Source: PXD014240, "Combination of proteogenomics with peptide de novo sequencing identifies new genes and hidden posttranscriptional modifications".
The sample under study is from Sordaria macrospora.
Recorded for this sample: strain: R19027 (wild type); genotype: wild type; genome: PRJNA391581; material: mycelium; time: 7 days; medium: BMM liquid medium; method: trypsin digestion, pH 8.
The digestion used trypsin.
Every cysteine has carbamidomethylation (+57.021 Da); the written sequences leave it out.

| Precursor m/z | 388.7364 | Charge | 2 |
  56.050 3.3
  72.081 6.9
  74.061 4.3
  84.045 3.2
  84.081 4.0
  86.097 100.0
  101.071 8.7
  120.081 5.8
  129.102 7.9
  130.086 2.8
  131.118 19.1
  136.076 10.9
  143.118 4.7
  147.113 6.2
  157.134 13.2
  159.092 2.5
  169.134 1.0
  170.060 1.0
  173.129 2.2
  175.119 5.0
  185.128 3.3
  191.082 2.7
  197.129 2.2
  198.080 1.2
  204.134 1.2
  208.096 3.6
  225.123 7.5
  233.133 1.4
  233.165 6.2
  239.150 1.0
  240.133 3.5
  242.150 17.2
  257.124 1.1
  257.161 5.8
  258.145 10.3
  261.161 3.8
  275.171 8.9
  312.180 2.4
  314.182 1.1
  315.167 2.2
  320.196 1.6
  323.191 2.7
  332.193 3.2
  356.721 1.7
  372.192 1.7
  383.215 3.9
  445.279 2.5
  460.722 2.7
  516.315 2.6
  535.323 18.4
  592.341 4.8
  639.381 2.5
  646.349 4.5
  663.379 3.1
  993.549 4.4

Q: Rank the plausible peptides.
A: ALFLQGK (firm)

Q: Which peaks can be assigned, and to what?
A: imm Q-NH3 (84.045) | imm K-NH3 (84.081) | imm L/I (86.097) | imm Q (101.071) | imm F (120.081) | y1-H2O (129.102) | y1-NH3 (130.086) | y1 (147.113) | a2 (157.134) | b2 (185.128) | y2 (204.134) | int(LF-CO) (233.165) | int(LQ) (242.150) | int(LF) (261.161) | b3-H2O (314.182) | y3-NH3 (315.167) | b3 (332.193) | b4 (445.279) | y5 (592.341)

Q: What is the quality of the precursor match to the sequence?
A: Compared with the calculated m/z (388.7369), the error amounts to -1.3 ppm.

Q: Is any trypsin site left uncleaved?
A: It has none.